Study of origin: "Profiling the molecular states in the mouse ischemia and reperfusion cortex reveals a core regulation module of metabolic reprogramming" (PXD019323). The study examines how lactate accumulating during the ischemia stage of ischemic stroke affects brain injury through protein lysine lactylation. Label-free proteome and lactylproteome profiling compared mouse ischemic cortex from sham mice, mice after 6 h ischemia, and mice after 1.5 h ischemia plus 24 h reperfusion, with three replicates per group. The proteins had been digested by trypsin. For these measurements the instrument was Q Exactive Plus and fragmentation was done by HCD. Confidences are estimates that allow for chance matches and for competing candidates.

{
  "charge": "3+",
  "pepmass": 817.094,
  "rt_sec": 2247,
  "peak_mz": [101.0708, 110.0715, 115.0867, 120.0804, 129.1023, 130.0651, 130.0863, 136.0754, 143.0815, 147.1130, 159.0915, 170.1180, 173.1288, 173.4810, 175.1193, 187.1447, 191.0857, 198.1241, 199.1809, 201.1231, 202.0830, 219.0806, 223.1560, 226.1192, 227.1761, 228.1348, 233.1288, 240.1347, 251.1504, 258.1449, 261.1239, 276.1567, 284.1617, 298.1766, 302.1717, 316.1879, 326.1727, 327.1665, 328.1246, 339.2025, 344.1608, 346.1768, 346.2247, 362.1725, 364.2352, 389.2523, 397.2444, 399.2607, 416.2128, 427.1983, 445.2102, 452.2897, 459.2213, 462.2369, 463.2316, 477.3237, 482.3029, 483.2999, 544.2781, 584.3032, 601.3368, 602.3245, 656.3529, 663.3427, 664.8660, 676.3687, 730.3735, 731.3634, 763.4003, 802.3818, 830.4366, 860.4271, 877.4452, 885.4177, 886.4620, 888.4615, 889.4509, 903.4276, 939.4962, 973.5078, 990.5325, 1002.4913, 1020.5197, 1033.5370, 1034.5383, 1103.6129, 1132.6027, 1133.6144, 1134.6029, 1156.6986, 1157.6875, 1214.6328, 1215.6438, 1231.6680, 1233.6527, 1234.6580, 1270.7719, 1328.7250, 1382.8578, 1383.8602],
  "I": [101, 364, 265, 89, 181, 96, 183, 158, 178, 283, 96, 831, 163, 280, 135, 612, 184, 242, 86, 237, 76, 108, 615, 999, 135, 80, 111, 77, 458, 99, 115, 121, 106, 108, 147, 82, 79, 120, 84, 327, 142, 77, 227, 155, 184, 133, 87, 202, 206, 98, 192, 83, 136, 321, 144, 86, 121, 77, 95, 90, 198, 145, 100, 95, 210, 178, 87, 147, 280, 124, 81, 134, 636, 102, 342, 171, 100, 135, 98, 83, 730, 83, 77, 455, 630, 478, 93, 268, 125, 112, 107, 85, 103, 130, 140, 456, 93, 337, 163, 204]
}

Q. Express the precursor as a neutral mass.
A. M = (m/z − 1.00728) × 3 = 2448.260 Da.

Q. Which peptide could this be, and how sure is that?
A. LSGSNPYTTVTPQIINSK[+86.0368]WEK
Match confidence: 0.90

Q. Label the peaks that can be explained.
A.
101.0708	imm. Q
129.1023	y1-H2O
130.0863	y1-NH3
136.0754	imm. Y
147.1130	y1
159.0915	imm. W
173.1288	a2
201.1231	b2
240.1347	b3-H2O
258.1449	b3
276.1567	y2
284.1617	int TTV-H2O
298.1766	int VTP
302.1717	int TTV
327.1665	b4-H2O
339.2025	int PQI
344.1608	int PYT-H2O
362.1725	int PYT
416.2128	int NSK[+86.0368]
445.2102	y3-NH3
452.2897	int PQII
459.2213	b5
462.2369	y3
656.3529	y10-NH3(2+)
664.8660	y10(2+)
676.3687	y4
763.4003	y5
802.3818	b8-H2O
877.4452	y6
903.4276	b9-H2O
973.5078	y7-NH3
990.5325	y7
1002.4913	b10-H2O
1103.6129	y8
1214.6328	y9-NH3
1215.6438	y9-NH3 13C
1231.6680	y9
1328.7250	y10

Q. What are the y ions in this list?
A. y1, y2, y3, y4, y5, y6, y7, y8, y9 and y10.